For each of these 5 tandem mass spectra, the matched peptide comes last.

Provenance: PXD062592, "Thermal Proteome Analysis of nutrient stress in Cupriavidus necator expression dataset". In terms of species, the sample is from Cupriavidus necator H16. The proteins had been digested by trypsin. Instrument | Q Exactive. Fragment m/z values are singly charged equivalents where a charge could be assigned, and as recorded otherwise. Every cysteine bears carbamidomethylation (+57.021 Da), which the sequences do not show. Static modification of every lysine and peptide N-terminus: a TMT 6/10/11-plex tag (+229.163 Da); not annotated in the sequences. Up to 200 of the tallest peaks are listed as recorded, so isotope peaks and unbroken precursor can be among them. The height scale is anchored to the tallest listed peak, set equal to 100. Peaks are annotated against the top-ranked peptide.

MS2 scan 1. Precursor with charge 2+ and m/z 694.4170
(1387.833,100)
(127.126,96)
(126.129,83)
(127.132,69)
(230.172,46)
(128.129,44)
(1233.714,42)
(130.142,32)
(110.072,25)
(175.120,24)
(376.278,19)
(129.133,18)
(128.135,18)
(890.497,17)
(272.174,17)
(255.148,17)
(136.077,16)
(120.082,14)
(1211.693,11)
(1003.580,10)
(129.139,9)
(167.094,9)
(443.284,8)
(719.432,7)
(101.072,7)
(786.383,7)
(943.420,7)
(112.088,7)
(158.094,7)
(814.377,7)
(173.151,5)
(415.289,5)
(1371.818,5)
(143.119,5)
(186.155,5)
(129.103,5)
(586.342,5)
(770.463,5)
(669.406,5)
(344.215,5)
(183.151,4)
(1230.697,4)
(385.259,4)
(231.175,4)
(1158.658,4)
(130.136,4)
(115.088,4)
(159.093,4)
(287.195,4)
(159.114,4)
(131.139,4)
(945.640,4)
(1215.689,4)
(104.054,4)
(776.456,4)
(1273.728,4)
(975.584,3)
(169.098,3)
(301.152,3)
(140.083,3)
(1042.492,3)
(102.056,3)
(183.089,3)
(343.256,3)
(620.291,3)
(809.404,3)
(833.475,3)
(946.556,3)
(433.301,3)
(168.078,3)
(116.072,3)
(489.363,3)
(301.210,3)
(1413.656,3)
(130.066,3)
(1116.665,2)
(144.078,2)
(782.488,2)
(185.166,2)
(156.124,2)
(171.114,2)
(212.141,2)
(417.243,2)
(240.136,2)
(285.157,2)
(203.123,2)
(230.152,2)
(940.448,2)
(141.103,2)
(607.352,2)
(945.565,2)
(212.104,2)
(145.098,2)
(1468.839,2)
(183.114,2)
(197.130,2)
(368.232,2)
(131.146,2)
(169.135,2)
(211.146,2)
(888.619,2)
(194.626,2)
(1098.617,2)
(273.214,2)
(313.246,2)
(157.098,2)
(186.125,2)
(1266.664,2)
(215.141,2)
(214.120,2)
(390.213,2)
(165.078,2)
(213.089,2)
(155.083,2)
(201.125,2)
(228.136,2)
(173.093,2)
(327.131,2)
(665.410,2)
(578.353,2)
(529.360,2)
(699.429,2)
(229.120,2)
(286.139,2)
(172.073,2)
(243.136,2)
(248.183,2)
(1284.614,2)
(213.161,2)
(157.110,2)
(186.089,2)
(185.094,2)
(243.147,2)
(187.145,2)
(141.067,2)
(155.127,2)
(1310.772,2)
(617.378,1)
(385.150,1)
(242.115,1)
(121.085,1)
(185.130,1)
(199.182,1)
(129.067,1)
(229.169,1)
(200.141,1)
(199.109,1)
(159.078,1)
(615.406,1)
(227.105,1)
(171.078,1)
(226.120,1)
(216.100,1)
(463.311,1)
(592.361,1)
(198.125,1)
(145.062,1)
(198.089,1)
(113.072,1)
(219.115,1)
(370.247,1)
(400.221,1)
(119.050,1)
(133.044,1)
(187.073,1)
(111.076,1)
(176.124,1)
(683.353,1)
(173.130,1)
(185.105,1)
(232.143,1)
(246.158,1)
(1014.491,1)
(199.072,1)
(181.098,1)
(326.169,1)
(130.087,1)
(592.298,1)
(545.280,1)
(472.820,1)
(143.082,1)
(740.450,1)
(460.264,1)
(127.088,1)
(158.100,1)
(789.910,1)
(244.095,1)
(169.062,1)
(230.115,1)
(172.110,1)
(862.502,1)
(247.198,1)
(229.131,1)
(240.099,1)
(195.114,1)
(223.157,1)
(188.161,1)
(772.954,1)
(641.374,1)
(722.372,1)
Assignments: immonium R-17 = 112.088; reporter = 126.129; reporter = 127.126; reporter = 127.132; reporter = 128.129; reporter = 128.135; reporter = 129.133; reporter = 129.139; reporter = 130.136; reporter = 130.142; reporter = 131.139; reporter = 131.146; immonium Y = 136.077; y1-18 = 157.110; y1-17 = 158.094; GGG internal = 172.073; y1 = 175.120; y1 M+1 = 176.124; LGG internal = 228.136; cleaved tag = 230.172; cleaved tag M+1 = 231.175; y2-17 = 255.148; y2 = 272.174; LGGG internal = 285.157; b1 = 287.195; b2 = 344.215; y3-17 = 368.232; y3 = 385.259; a3 = 415.289; b3 = 443.284; y7 = 669.406; b5 = 719.432; b6 = 776.456; y8 = 782.488; b7 = 833.475; a8 = 862.502; b8 = 890.497; y9 = 945.565; a9 = 975.584; b9 = 1003.580; b10 = 1116.665; precursor = 1387.833
ID: GGVYLGGGILPR (almost certain)
Error: +0.6 ppm | Matched intensity: 61% | Stretches of unproven order: none

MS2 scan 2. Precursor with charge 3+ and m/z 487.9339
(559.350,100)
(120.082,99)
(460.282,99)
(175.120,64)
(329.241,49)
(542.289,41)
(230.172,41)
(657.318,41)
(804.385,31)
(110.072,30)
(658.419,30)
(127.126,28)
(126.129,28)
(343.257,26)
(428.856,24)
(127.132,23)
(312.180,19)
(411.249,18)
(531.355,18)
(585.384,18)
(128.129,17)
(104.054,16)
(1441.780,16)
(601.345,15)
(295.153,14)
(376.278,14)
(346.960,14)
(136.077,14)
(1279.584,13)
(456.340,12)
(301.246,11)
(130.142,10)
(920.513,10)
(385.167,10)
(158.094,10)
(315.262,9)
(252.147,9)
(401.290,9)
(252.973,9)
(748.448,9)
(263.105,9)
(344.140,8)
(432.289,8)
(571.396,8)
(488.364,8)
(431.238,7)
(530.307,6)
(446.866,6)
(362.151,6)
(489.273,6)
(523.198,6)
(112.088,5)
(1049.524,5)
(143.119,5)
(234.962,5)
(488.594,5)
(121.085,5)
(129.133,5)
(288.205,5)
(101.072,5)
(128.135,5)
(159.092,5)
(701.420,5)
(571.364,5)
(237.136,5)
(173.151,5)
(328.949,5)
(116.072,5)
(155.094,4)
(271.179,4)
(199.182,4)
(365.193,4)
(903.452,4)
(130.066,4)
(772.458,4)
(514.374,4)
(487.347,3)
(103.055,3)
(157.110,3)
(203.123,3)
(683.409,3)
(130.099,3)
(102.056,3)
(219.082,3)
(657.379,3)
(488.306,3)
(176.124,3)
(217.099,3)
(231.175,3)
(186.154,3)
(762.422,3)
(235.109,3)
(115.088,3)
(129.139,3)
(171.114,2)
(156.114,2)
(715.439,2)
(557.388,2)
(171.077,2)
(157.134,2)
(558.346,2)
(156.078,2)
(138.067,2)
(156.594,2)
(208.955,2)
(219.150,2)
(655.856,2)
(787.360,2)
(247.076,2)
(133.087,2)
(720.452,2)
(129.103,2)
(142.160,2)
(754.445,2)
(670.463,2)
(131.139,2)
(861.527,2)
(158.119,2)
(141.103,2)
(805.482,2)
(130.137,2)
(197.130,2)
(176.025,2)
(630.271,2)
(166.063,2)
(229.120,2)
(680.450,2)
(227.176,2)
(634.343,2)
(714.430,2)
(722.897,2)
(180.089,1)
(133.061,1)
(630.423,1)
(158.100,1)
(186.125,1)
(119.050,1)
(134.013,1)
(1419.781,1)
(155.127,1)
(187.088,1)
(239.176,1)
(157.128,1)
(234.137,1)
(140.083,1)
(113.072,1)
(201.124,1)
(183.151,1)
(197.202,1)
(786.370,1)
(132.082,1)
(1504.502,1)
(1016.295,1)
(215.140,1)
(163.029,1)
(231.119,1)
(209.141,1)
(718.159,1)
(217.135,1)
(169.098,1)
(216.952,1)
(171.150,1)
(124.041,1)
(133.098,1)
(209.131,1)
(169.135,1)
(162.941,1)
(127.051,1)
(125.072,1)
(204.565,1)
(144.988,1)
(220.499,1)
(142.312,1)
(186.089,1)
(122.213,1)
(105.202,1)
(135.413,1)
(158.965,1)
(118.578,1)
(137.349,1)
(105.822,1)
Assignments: immonium M = 104.054; immonium H = 110.072; immonium R-17 = 112.088; immonium F = 120.082; immonium F M+1 = 121.085; reporter = 126.129; reporter = 127.126; reporter = 127.132; reporter = 128.129; reporter = 128.135; reporter = 129.133; reporter = 129.139; reporter = 130.137; reporter = 130.142; reporter = 131.139; y2^2+ = 156.594; y1-18 = 157.110; y1-17 = 158.094; y1 = 175.120; y1 M+1 = 176.124; MV-28 internal = 203.123; VH-28 internal = 209.141; DM-28 internal = 219.082; cleaved tag = 230.172; MV internal = 231.119; cleaved tag M+1 = 231.175; FD-28 internal = 235.109; VH internal = 237.136; DM internal = 247.076; FD internal = 263.105; y2-17 = 295.153; a1 = 301.246; y2 = 312.180; b1 = 329.241; y3 = 411.249; a2 = 432.289; b2 = 460.282; a3 = 531.355; y4 = 542.289; b3 = 559.350; a4 = 630.423; y5 = 657.318; b4 = 658.419; y6-18 = 786.370; y6-17 = 787.360; y6 = 804.385; b5 = 805.482; y7 = 903.452; b6 = 920.513
ID: VMVVFDMVHR (almost certain)
Error: -2.5 ppm | Matched intensity: 65% | Stretches of unproven order: none

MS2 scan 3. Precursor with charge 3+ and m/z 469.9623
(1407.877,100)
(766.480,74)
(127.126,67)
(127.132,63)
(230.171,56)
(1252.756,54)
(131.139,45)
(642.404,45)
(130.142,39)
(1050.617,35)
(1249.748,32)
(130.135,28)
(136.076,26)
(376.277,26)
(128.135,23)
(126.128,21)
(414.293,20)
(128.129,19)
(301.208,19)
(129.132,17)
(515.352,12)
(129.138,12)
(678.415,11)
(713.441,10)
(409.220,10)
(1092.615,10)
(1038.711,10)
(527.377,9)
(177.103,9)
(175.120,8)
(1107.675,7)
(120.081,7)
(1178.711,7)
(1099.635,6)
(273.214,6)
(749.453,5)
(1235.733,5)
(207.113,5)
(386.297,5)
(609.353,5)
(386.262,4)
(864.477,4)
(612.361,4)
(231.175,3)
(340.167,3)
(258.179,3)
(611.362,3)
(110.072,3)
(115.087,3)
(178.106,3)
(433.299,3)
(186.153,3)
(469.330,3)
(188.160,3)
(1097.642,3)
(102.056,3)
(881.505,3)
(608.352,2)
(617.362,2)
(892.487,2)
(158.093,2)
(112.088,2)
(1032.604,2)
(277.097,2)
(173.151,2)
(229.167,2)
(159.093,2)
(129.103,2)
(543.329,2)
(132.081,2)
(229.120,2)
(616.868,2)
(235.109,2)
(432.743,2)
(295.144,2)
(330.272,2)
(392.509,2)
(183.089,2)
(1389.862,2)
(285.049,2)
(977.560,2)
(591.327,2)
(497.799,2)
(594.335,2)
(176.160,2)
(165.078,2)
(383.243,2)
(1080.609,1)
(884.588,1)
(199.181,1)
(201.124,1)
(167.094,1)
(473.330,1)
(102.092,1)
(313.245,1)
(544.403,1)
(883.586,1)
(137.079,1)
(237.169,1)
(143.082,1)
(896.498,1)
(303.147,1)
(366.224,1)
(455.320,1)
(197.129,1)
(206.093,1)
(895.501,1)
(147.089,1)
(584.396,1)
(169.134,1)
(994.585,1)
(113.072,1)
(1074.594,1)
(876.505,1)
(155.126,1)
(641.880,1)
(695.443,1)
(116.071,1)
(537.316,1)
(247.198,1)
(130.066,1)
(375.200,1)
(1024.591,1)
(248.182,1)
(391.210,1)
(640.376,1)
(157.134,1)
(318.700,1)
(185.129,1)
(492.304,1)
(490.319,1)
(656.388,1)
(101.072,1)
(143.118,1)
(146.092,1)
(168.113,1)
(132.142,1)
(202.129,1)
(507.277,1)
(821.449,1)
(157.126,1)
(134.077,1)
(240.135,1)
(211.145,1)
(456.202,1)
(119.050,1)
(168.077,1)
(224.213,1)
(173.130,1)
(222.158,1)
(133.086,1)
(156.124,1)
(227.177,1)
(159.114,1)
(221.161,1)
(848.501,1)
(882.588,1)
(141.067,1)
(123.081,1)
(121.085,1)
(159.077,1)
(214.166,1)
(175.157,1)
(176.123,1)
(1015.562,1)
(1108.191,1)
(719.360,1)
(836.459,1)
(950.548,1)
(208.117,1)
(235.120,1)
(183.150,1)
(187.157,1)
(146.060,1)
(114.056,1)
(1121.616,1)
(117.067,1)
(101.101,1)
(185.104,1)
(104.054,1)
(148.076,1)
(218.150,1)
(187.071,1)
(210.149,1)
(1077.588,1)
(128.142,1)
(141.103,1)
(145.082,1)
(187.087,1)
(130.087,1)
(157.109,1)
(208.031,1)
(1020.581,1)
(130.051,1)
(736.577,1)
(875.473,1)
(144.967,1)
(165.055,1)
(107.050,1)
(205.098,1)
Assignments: immonium R-17 = 112.088; reporter = 126.128; reporter = 127.126; reporter = 127.132; reporter = 128.129; reporter = 128.135; reporter = 128.142; reporter = 129.132; reporter = 129.138; reporter = 130.135; reporter = 130.142; reporter = 131.139; reporter M+1 = 132.142; immonium Y = 136.076; immonium Y M+1 = 137.079; cleaved tag = 230.171; cleaved tag M+1 = 231.175; y2-17^2+ = 258.179; a1 = 273.214; b1 = 301.208; y1 = 376.277; a2 = 386.297; AYR internal = 391.210; b2 = 414.293; y5-17^2+ = 432.743; y6^2+ = 497.799; y2-17 = 515.352; b3 = 527.377; b4 = 642.404; y3-17 = 678.415; y3 = 695.443; b5 = 713.441; y4-17 = 749.453; y4 = 766.480; y5-17 = 864.477; b6 = 876.505; y5 = 881.505; y6-17 = 977.560; y6 = 994.585; b7 = 1032.604; y7 = 1107.675; precursor = 1407.877
ID: AILDAYRK (almost certain)
Error: -0.0 ppm | Matched intensity: 68% | Stretches of unproven order: none

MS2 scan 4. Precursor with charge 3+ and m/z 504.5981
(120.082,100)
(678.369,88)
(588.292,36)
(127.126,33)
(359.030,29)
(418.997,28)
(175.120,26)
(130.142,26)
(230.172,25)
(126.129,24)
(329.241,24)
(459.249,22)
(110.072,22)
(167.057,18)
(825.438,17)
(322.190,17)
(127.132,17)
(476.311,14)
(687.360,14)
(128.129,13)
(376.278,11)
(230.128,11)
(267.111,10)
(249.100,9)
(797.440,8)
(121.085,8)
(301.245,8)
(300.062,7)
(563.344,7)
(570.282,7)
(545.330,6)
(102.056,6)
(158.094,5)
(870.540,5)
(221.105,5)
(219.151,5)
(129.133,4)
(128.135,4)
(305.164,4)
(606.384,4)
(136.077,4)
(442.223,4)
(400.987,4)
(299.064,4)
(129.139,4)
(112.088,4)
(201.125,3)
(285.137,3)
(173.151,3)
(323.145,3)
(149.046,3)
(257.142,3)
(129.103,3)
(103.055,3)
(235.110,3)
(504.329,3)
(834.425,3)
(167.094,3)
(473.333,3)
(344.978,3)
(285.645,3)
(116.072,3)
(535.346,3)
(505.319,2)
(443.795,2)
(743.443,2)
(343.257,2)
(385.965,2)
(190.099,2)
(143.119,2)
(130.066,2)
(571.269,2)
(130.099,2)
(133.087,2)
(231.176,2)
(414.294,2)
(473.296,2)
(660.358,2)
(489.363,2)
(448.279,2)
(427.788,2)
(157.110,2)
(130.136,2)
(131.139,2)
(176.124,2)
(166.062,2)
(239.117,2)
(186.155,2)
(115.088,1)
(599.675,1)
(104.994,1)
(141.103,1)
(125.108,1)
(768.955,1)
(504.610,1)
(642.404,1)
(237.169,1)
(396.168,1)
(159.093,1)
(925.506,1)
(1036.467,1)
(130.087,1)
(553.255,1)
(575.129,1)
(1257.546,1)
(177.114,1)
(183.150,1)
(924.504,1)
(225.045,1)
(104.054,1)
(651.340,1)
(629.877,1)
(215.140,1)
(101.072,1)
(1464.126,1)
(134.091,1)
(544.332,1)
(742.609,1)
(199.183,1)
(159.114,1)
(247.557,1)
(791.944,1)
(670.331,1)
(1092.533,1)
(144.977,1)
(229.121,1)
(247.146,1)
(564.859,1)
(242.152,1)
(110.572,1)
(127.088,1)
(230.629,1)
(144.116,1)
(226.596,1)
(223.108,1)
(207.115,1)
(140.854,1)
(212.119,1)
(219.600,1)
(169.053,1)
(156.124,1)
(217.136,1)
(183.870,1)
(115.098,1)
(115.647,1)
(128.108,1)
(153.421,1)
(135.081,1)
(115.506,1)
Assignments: immonium E = 102.056; immonium H = 110.072; immonium R-17 = 112.088; immonium F = 120.082; immonium F M+1 = 121.085; reporter = 126.129; reporter = 127.126; reporter = 127.132; reporter = 128.129; reporter = 128.135; reporter = 129.133; reporter = 129.139; reporter = 130.136; reporter = 130.142; reporter = 131.139; y1-18 = 157.110; y1-17 = 158.094; y1 = 175.120; y1 M+1 = 176.124; VE-28 internal = 201.125; FS-28 internal = 207.115; FV-28 internal = 219.151; VE internal = 229.121; y3^2+ = 230.128; cleaved tag = 230.172; y3^2+ M+1 = 230.629; cleaved tag M+1 = 231.176; FS internal = 235.110; EH-28 internal = 239.117; FV internal = 247.146; EH-18 internal = 249.100; HF-28 internal = 257.142; EH internal = 267.111; HF internal = 285.137; y4-18^2+ = 285.645; a1 = 301.245; y2-17 = 305.164; y2 = 322.190; b1 = 329.241; y3-17 = 442.223; y3 = 459.249; b2 = 476.311; a3 = 535.346; b3-18 = 545.330; b3 = 563.344; y4-18 = 570.282; y4-17 = 571.269; y4 = 588.292; b4-18 = 660.358; y5-17 = 670.331; b4 = 678.369; y5 = 687.360; a5 = 797.440; b5 = 825.438; y6 = 834.425; b6 = 924.504; b6 M+1 = 925.506
ID: VFSDFVEHFR (almost certain)
Error: -3.1 ppm | Matched intensity: 73% | Stretches of unproven order: none

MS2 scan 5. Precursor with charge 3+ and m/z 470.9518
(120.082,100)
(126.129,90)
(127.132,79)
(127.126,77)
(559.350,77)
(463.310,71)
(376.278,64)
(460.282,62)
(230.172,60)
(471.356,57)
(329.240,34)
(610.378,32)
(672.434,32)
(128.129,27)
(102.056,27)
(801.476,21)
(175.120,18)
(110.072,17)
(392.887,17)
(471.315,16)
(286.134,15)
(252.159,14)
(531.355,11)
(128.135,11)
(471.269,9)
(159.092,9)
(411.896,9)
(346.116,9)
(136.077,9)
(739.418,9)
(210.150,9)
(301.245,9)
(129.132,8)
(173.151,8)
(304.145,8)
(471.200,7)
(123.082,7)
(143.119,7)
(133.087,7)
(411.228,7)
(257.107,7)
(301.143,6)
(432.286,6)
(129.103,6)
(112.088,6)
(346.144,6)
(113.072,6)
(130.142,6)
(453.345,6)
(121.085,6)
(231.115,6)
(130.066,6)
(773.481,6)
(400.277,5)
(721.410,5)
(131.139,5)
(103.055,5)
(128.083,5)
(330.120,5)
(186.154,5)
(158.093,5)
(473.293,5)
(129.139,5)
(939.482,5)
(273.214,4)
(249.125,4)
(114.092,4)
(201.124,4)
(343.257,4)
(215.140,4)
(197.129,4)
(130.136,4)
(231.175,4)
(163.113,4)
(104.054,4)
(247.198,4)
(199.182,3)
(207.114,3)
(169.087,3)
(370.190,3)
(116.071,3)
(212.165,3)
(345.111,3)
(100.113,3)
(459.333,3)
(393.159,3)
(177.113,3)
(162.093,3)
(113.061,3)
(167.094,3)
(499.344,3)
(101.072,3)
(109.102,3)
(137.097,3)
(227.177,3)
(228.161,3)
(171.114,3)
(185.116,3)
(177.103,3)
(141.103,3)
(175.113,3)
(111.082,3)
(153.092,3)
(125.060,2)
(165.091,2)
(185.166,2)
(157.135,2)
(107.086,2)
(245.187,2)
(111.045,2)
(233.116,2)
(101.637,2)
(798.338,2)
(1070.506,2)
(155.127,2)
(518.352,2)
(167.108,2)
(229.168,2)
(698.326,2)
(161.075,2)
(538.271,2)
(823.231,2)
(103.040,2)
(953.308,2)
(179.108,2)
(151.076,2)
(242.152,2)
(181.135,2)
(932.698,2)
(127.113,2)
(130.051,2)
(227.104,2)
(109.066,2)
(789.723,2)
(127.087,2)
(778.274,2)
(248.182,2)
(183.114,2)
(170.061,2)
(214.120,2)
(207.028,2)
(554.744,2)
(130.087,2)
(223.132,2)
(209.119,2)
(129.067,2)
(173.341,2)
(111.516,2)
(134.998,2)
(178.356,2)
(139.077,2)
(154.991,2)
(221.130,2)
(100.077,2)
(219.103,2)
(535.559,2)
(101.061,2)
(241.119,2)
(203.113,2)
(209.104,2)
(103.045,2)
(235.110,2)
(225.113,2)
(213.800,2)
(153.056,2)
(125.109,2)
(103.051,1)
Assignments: immonium E = 102.056; immonium M = 104.054; immonium F = 120.082; immonium F M+1 = 121.085; reporter = 126.129; reporter = 127.126; reporter = 127.132; reporter = 128.129; reporter = 128.135; reporter = 129.132; reporter = 129.139; reporter = 130.136; reporter = 130.142; reporter = 131.139; FS-28 internal = 207.114; cleaved tag = 230.172; MV internal = 231.115; cleaved tag M+1 = 231.175; FS internal = 235.110; a1 = 301.245; b1 = 329.240; y1 = 376.278; a2 = 432.286; b2 = 460.282; y2 = 463.310; a3 = 531.355; b3 = 559.350; y3 = 610.378; b4 = 672.434; y4-18 = 721.410; y4 = 739.418; a5 = 773.481; b5 = 801.476
ID: VMVLEFSK (almost certain)
Error: -1.6 ppm | Matched intensity: 62% | Stretches of unproven order: none